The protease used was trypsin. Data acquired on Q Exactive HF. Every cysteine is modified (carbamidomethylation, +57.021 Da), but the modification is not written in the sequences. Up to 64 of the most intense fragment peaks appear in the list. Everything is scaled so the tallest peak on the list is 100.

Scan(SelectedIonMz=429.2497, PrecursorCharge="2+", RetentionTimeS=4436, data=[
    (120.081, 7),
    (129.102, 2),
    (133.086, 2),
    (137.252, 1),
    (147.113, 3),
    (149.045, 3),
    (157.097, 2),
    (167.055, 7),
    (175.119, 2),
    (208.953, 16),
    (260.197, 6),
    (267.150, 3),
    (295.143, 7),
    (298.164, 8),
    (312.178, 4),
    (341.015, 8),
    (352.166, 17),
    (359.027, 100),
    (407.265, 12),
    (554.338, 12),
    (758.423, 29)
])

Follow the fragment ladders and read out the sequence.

For precursor m/z 429.2497 and charge 2+: neutral mass 856.485 Da.

y series, reading in from the C-terminus, initial value water plus a proton (19.018):
y1 147.113: +128.095 = K
y2 260.197: +113.084 = L/I
y3 407.265: +147.068 = F
y4 554.338: +147.073 = F
y6 758.423: +204.085 = a gap that may be F + G (this step gives no order)
Delta mass, final y ion to intact peptide (MH+): 99.07 = V

Result: V[204.085]FFLK, incomplete where a mass is shown. L stands for leucine or isoleucine, which have the same mass.

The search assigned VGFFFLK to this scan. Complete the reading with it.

204.085 Da is GF, whose residues add up to 204.090.
Calculated mass 856.485 Da; observed 856.485 Da.

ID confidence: confident
Annotated peaks:
147.113: y1 +K
260.197: y2 +L
407.265: y3 +F
554.338: y4 +F
758.423: y6 +GF
157.097: b2 +VG
129.102: a2
352.166: int GFF
120.081: imm F